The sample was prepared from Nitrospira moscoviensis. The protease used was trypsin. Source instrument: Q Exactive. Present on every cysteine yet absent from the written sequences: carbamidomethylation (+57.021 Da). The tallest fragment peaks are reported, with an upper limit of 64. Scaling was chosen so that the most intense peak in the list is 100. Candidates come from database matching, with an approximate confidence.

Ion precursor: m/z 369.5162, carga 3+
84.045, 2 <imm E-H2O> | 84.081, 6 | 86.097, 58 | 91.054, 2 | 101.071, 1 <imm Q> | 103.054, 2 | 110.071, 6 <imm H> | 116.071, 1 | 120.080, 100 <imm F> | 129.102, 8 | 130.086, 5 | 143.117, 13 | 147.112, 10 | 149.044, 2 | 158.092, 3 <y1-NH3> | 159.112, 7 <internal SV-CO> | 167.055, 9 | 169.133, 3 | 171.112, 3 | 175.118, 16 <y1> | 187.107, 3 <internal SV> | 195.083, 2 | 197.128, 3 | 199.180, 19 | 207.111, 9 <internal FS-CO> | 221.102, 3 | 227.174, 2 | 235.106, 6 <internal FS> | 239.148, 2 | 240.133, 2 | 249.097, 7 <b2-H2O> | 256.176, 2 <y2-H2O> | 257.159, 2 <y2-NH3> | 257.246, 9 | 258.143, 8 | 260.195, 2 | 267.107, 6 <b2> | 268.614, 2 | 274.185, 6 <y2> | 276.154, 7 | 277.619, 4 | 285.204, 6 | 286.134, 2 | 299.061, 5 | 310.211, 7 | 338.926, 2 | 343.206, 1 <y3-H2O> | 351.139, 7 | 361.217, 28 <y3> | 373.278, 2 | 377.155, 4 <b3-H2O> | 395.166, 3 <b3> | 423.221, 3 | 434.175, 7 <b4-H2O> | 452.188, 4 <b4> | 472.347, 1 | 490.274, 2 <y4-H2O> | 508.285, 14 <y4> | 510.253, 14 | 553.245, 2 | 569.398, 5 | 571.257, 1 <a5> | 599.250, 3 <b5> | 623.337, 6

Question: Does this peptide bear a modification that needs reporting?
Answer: No, there is none to report.

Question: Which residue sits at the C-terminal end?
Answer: Residue: arginine (R).

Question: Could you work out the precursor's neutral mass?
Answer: Taking the proton mass 1.00728 off the m/z and then multiplying by 3 gives 1105.527 Da.

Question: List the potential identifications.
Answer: EHQGFFSVR
Match probability: 0.99
Other possibilities: nothing close

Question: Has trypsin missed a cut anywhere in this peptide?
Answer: Count: 0.

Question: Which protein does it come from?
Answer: Glycine--tRNA ligase beta subunit (glyS, A0A0K2GG37), residues 313 to 321.

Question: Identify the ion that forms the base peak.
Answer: The peak at m/z 120.080 is assigned to imm F, which represents the immonium ion of phenylalanine.